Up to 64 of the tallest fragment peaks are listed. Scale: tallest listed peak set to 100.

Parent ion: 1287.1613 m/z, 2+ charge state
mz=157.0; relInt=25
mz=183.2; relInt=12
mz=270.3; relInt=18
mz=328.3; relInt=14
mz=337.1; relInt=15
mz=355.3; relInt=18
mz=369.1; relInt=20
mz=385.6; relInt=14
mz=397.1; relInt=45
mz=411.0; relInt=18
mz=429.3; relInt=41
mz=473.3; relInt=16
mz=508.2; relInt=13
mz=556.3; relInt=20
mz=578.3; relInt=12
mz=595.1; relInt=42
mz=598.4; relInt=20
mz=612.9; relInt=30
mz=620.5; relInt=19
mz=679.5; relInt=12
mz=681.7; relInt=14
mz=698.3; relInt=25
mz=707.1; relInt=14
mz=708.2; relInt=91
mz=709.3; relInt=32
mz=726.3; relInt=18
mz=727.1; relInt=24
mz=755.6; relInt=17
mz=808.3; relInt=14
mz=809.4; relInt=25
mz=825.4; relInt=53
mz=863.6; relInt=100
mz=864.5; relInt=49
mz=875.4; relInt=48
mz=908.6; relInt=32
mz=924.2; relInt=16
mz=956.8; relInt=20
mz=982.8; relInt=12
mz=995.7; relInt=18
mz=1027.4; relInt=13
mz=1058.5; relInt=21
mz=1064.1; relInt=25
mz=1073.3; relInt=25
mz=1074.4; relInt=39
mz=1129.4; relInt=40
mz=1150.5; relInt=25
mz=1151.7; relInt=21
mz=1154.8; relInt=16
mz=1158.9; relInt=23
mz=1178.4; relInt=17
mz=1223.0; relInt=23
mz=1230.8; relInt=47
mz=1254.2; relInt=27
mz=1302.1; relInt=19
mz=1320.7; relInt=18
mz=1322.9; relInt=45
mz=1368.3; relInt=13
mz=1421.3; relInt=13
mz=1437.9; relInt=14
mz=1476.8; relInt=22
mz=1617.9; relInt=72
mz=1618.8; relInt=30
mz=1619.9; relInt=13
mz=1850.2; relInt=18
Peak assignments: 355.3 y(3)-H2O, 411.0 b(4)-H2O, 429.3 b(4), 508.2 b(5)-H2O, 595.1 b(6)-H2O, 598.4 y(5), 698.3 a(7), 708.2 b(7)-H2O, 709.3 b(7)-H2O isotope, 726.3 b(7), 808.3 b(8)-NH3, 809.4 y(16)++, 825.4 b(8), 863.6 y(8), 864.5 y(8) isotope, 875.4 y(17)++, 1064.1 y(21)-H2O++, 1073.3 y(21)++, 1150.5 y(11), 1320.7 y(13), 1617.9 y(16), 1618.8 y(16) isotope
Best hit: [Gln->pyro-Glu]-QSTEPSIVMPSIGLSAEPPAPKEPK
Confidence: 0.90
Other candidates: none in contention
Mods: cyclisation to pyroglutamate on the N-terminus | Formula: C114H185N27O38S | Calculated monoisotopic mass: 2572.3095 Da | Matched intensity: 48% | Source protein: Microtubule-associated protein 2 (Map2, P20357) | Residues whose order the peaks leave open: Q1-E4, P5-I7, P10-I12, G13-L14, S15-E17, P18-A20, P21-K25

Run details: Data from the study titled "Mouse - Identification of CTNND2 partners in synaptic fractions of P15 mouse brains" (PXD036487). Origin (species): Mus musculus. Sample conditions: strain: Swiss; material: brain synaptic membrane fraction; time: postnatal day 15. Proteolysis was carried out with trypsin. Instrument and fragmentation method: Orbitrap Fusion, HCD. Fragment masses are of low resolution, good to about 0.5 m/z.